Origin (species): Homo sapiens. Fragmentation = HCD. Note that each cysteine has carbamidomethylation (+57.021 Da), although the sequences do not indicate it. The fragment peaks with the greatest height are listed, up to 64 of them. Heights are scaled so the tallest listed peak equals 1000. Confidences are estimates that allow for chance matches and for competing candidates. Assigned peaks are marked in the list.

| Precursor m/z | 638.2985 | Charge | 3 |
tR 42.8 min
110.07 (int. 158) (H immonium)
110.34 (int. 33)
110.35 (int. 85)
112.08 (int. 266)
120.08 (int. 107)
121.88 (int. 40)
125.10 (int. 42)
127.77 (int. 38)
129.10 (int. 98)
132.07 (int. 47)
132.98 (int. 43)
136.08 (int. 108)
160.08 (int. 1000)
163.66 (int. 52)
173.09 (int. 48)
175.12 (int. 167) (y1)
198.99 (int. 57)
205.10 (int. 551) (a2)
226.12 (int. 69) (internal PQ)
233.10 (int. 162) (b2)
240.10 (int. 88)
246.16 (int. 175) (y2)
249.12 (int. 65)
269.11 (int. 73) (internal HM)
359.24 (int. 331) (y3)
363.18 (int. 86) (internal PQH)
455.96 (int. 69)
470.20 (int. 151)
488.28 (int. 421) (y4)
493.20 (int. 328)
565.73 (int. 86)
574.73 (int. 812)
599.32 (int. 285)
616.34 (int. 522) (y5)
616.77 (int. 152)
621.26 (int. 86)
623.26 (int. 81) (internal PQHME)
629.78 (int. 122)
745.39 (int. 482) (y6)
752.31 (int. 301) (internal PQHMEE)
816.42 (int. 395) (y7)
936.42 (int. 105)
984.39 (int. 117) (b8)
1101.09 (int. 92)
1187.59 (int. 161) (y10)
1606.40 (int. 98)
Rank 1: MTPQHMEELAEQEIAR (firm)
Elemental formula: C79H129N23O28S2 | Theoretical neutral mass: 1911.8819 Da | Precursor error: -4.3 ppm | Matched intensity: 48% | Backbone bonds with an ion: 10 of 15 | Protein's organism: Homo sapiens | Residues whose order the peaks leave open: M1-T2, P3-M6